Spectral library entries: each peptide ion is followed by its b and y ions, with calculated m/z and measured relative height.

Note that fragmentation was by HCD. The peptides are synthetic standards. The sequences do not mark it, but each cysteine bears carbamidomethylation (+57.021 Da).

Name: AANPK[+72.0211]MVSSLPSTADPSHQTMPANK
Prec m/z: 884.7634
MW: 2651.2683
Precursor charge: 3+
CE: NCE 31
#Ion m/z;Relative;annotation
143.081;21;b2
147.113;11;y1
257.124;19;b3
261.156;15;y2
332.193;7;y3
354.177;8;b4
395.200;8;y7(2+)
429.246;100;y4
463.729;1;y8(2+)
507.245;3;y9(2+)
554.293;7;b5
555.772;29;y10(2+)
560.286;5;y5
628.321;19;b12(2+)
648.804;2;y12(2+)
661.334;11;y6
685.334;10;b6
699.328;5;y13(2+)
742.844;1;y14(2+)
784.402;16;b7
789.392;11;y7
791.370;49;y15(2+)
820.403;5;b16(2+)
847.912;7;y16(2+)
863.919;4;b17(2+)
891.428;8;y17(2+)
926.451;4;y8
934.944;15;y18(2+)
984.478;21;y19(2+)
996.478;2;b19(2+)
1013.483;38;y9
1049.998;4;y20(2+)
1110.536;26;y10
1150.057;5;y21(2+)
1196.567;1;b23(2+)
1198.583;9;y22(2+)
1225.563;7;y11
1296.600;1;y12
1397.648;1;y13
1484.680;2;y14
1581.733;17;y15
1639.800;1;b16
1781.849;1;y17
1868.881;1;y18

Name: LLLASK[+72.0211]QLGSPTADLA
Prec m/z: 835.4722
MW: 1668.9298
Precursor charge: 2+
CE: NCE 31
#Ion m/z;Relative;annotation
203.139;63;y2
227.175;100;b2
318.166;4;y3
340.259;46;b3
411.297;33;b4
470.297;3;b8(2+)
498.329;13;b5
542.324;20;b10(2+)
587.304;64;y6
674.336;31;y7
698.445;23;b6
790.948;1;b15(2+)
826.503;46;b7
939.587;40;b8
996.609;15;b9
1083.641;25;b10
1259.648;1;y12
1281.741;2;b12
1467.805;12;b14

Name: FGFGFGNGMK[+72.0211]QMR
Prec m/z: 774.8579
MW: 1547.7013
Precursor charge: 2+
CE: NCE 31
#Ion m/z;Relative;annotation
175.119;67;y1
205.097;50;b2
306.159;20;y2
352.166;17;b3
409.187;22;b4
434.218;25;y3
468.723;3;y7(2+)
497.234;1;y8(2+)
556.255;3;b5
570.768;2;y9(2+)
599.279;5;y10(2+)
613.277;4;b6
634.334;35;y4
672.813;4;y11(2+)
701.324;2;y12(2+)
765.375;23;y5
784.341;2;b8
822.396;52;y6
915.382;1;b9
936.439;34;y7
993.460;100;y8
1140.529;35;y9
1197.550;44;y10
1243.556;1;b11
1344.619;8;y11
1401.640;5;y12

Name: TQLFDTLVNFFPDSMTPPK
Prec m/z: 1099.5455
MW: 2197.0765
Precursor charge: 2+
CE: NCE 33
#Ion m/z;Relative;annotation
147.113;10;y1
230.114;59;b2
244.166;23;y2
341.218;100;y3
343.198;22;b3
442.266;14;y4
660.339;15;y6
872.418;23;y8
1019.487;12;y9
1166.555;7;y10
1179.604;5;b10
1280.598;12;y11
1379.666;11;y12
1492.750;5;y13

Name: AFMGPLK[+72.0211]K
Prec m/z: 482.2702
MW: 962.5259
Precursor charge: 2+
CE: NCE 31
#Ion m/z;Relative;annotation
147.113;13;y1
219.113;94;b2
279.186;20;y4(2+)
307.697;1;y5(2+)
347.229;29;y2
350.153;3;b3
373.217;13;y6(2+)
407.175;4;b4
409.217;1;b7(2+)
446.752;2;y7(2+)
460.313;4;y3
557.366;40;y4
614.387;100;y5
745.428;86;y6
817.428;1;b7
892.496;3;y7

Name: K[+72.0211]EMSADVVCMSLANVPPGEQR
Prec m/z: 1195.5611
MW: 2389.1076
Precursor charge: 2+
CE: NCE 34
#Ion m/z;Relative;annotation
175.119;32;y1
330.166;17;b2
586.294;14;y5
683.347;100;y6
782.416;15;y7
896.458;14;y8

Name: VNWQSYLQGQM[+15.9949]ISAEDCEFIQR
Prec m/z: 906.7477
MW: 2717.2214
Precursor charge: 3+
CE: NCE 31
#Ion m/z;Relative;annotation
175.119;100;y1
214.119;55;b2
303.178;35;y2
400.198;27;b3
416.262;50;y3
528.257;28;b4
563.330;34;y4
615.289;14;b5
627.775;2;y10(2+)
692.373;9;y5
778.352;39;b6
821.864;4;y13(2+)
891.436;9;b7
1019.495;10;b8
1076.516;1;b9
1095.993;15;y18(2+)
1160.023;13;y19(2+)
1167.510;74;y9
1310.084;2;y21(2+)
1827.800;4;y15

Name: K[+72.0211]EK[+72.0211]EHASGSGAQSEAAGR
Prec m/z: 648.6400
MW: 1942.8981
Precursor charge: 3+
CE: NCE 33
#Ion m/z;Relative;annotation
175.119;6;y1
232.140;10;y2
295.648;1;y6(2+)
303.178;19;y3
330.166;15;b2
359.678;3;y7(2+)
374.215;40;y4
398.695;23;b5(2+)
434.214;9;b6(2+)
467.223;5;y10(2+)
477.730;9;b7(2+)
495.734;1;y11(2+)
503.257;29;y5
506.241;9;b8(2+)
530.282;8;b3
549.757;9;b9(2+)
578.267;22;b10(2+)
590.289;100;y6
613.786;9;b11(2+)
643.298;10;y14(2+)
659.325;4;b4
677.815;5;b12(2+)
707.819;3;y15(2+)
718.348;41;y7
721.331;3;b13(2+)
789.385;11;y8
796.384;11;b5
807.877;17;y16(2+)
846.406;21;y9
867.421;11;b6
872.398;10;y17(2+)
933.438;8;y10
954.453;8;b7
990.460;15;y11
1011.474;7;b8
1077.492;24;y12
1098.506;6;b9
1148.529;10;y13
1155.528;11;b10
1226.565;26;b11
1285.588;1;y14
1354.623;3;b12

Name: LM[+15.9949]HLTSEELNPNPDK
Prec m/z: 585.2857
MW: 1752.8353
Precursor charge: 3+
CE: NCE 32
#Ion m/z;Relative;annotation
147.113;22;y1
180.100;2;y3(2+)
261.127;16;b2
262.140;15;y2
285.648;16;y5(2+)
306.662;2;b5(2+)
342.669;4;y6(2+)
350.178;1;b6(2+)
359.193;64;y3
398.186;12;b3
399.211;2;y7(2+)
414.700;1;b7(2+)
473.235;12;y4
479.221;12;b8(2+)
511.270;16;b4
528.254;1;y9(2+)
535.763;3;b9(2+)
570.288;100;y5
592.784;3;b10(2+)
612.317;14;b5
622.294;3;y11(2+)
684.331;26;y6
699.349;8;b6
747.365;11;y13(2+)
797.415;9;y7
828.392;17;b7
926.458;11;y8
957.435;42;b8
1055.500;2;y9
1070.519;9;b9
1142.532;1;y10
1184.562;1;b10

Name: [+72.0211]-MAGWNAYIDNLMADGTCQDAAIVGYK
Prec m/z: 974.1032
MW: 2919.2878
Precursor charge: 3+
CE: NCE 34
#Ion m/z;Relative;annotation
147.113;28;y1
310.176;18;y2
367.198;100;y3
466.266;79;y4
579.350;27;y5
650.387;19;y6
721.424;25;y7
836.451;14;y8
964.510;16;y9

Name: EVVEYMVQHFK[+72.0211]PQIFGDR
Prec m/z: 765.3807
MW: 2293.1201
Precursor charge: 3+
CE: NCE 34
#Ion m/z;Relative;annotation
175.119;85;y1
229.118;65;b2
290.146;9;y2
328.187;8;b3
347.167;10;y3
494.236;15;y4
658.841;14;y10(2+)
832.431;100;y7
919.456;11;y14(2+)
1032.547;43;y8
1179.616;47;y9
1316.675;35;y10

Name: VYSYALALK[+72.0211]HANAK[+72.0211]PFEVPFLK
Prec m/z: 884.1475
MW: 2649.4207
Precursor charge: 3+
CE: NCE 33
#Ion m/z;Relative;annotation
147.113;25;y1
260.197;24;y2
263.139;38;b2
504.318;100;y4
603.386;13;y5
879.497;10;y7
976.550;60;y8
977.543;47;y16(2+)
1034.085;14;y17(2+)

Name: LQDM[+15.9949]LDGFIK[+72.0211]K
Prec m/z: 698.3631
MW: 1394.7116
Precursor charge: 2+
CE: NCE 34
#Ion m/z;Relative;annotation
147.113;85;y1
242.150;71;b2
347.229;100;y2
357.177;40;b3
460.313;26;y3
664.403;66;y5
779.430;65;y6
892.514;31;y7
1154.576;43;y9

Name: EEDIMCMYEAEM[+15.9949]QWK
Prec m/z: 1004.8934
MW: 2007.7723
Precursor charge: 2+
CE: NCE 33
#Ion m/z;Relative;annotation
147.113;38;y1
259.092;32;b2
333.192;40;y2
374.119;100;b3
461.251;21;y3
487.203;31;b4
608.286;50;y4
737.329;39;y5
808.366;40;y6
1100.472;33;y8
1231.512;32;y9